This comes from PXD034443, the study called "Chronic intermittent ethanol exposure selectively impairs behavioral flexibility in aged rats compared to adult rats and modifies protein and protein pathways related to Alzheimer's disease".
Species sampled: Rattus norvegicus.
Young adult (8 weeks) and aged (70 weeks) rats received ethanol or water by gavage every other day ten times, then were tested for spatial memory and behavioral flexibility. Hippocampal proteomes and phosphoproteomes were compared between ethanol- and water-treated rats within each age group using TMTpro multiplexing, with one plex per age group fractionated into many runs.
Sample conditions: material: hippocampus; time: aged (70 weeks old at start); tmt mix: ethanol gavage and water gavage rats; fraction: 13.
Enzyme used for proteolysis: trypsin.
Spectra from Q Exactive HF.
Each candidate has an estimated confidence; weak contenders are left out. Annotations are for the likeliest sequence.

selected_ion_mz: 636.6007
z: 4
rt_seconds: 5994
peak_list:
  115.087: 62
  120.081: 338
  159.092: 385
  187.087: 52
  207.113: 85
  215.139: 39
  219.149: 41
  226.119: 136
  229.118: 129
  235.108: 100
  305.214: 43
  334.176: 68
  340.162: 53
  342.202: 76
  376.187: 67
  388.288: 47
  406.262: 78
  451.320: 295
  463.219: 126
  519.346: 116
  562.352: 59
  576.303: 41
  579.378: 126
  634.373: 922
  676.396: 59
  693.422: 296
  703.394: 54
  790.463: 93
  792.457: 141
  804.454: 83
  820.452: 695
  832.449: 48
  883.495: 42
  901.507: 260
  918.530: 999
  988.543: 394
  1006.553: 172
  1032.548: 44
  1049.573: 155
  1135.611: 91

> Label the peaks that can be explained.
Imm-F = 120.08; Imm-W = 159.09; SF-CO internal = 207.11; PQ internal = 226.12; ID internal = 229.12; SF internal = 235.11; tag ion = 305.21; VSF internal = 334.18; PQN internal = 340.16; VEI internal = 342.20; FVE internal = 376.19; b1 = 406.26; y1 = 451.32; SFVE internal = 463.22; b2 = 519.35; y2-NH3 = 562.35; y2 = 579.38; b3 = 634.37; y3-NH3 = 676.40; y3 = 693.42; a4 = 792.46; y4-NH3 = 804.45; b4 = 820.45; b5-H2O = 901.51; y5 = 918.53; b6-H2O = 988.54; b6 = 1006.55; y6-NH3 = 1032.55; y6 = 1049.57; b7-H2O = 1135.61

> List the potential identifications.
- (+304.21)-TIDWVSFVEIMPQNQK(+304.21) | very high, 99%

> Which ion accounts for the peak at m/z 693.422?
m/z 693.422, ion y3, the last 3 residues (NQK), charge 1+.

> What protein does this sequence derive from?
ATP synthase peripheral stalk subunit d, mitochondrial (Atp5pd, P31399), residues 10 to 25; number of other genes with the same peptide: 1.

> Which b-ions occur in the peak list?
b1, b2, b3, b4 and b6.